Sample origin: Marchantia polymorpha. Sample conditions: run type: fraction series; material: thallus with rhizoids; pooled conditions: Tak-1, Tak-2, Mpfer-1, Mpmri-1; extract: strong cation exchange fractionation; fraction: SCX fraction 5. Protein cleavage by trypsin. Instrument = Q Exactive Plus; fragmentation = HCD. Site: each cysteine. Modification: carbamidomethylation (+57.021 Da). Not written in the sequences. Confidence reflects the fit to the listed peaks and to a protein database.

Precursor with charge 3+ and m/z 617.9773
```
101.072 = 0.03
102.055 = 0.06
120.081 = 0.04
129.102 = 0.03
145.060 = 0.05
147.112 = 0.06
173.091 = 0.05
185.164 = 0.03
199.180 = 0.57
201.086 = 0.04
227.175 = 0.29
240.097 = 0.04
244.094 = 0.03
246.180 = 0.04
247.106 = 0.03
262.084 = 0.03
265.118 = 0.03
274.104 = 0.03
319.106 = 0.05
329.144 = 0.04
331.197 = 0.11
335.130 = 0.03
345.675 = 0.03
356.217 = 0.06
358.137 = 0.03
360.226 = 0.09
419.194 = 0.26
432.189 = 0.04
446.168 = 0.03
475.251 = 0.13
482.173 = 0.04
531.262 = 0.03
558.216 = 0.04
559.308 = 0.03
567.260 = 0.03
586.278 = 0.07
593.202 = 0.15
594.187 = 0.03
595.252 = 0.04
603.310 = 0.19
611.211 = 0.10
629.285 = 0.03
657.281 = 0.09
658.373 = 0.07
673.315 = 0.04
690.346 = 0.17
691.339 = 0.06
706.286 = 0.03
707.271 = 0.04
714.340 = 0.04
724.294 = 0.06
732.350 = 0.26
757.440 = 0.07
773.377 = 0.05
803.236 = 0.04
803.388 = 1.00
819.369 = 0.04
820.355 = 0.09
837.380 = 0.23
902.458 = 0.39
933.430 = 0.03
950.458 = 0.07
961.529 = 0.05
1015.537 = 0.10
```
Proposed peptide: LLEYGNM[+15.9949]LVAEQDNVK
Posterior probability: 99%
Mods: oxidation on M7 | Molecular formula: C80H130N20O28S | Cleavages seen: 12 of 15 | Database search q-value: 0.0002
Ions assigned: y1 = 147.112 | y2 = 246.180 | y3 = 360.226 | y4 = 475.251 | y5 = 603.310 | y6 = 732.350 | y7 = 803.388 | y8 = 902.458 | y9 = 1015.537 | b2 = 227.175 | b3 = 356.217 | b6 = 690.346 | b7 = 837.380 | b8 = 950.458 | y1-H2O = 129.102 | y5-NH3 = 586.278 | y6-H2O = 714.340 | b6-NH3 = 673.315 | b7-CH4SO = 773.377 | b7-H2O = 819.369 | b7-NH3 = 820.355 | b8-NH3 = 933.430 | a2 = 199.180 | AE-CO internal = 173.091 | AE internal = 201.086 | QD internal = 244.094 | NM[+15.9949] internal = 262.084 | GNM[+15.9949] internal = 319.106 | AEQ internal = 329.144 | QDN internal = 358.137 | GNM[+15.9949]L internal = 432.189 | YGNM[+15.9949] internal = 482.173 | immonium Q = 101.072 | immonium E = 102.055